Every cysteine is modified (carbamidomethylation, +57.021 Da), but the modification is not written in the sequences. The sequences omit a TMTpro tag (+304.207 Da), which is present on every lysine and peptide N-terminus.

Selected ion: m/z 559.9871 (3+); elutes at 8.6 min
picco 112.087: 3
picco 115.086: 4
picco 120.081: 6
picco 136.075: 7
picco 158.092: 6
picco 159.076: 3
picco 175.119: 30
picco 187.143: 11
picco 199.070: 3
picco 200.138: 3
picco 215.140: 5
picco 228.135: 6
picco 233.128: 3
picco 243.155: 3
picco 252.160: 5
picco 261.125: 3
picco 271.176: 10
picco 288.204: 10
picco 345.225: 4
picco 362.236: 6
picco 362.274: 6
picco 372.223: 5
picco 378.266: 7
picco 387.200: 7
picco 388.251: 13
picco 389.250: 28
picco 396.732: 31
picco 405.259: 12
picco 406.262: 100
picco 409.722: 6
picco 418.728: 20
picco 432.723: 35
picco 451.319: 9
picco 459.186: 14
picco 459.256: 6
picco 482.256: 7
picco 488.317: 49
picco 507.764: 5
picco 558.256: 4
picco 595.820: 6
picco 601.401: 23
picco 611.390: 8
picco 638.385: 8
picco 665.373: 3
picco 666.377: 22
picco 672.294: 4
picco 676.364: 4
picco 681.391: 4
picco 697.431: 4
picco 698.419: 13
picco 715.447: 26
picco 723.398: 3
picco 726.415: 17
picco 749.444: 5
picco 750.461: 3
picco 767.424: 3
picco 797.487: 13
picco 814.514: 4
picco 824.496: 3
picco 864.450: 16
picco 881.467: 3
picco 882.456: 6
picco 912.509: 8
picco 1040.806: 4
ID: TPYTD(-h2o)VNIVTIR (favoured, 70%) / TPYT(-h2o)DVNIVTIR (outside chance, 20%)
From protein: Isocitrate dehydrogenase [NAD] subunit alpha, mitochondrial (IDH3A, P50213)
Location: 135-146
Protein's organism: Homo sapiens
Neutral mass: 1676.939 Da
Fragment ions (top candidate):
m/z 175.119: y1
m/z 288.204: y2
m/z 389.250: y3
m/z 488.317: y4
m/z 601.401: y5
m/z 715.447: y6
m/z 814.514: y7
m/z 406.262: b1
m/z 666.377: b3
m/z 767.424: b4
m/z 158.092: y1-NH3
m/z 271.176: y2-NH3
m/z 372.223: y3-NH3
m/z 697.431: y6-H2O
m/z 698.419: y6-NH3
m/z 797.487: y7-NH3
m/z 378.266: a1
m/z 638.385: a3
m/z 187.143: int TI-CO
m/z 199.070: int TD(-h2o)
m/z 200.138: int NI-CO
m/z 215.140: int TI
m/z 228.135: int NI
m/z 233.128: int PY-CO
m/z 261.125: int PY
m/z 459.186: int PYTD(-h2o)
m/z 558.256: int PYTD(-h2o)V
m/z 672.294: int PYTD(-h2o)VN
m/z 112.087: imm R-NH3
m/z 136.075: imm Y

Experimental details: Material from Homo sapiens was analysed. Experimental condition: run type: fraction series; material: spinal cord tissue; extract: high-pH reversed-phase peptide fraction; fraction: 87. Peptides were produced with trypsin as the protease. Mass spectrometer: Orbitrap Astral. Fragmentation method: HCD.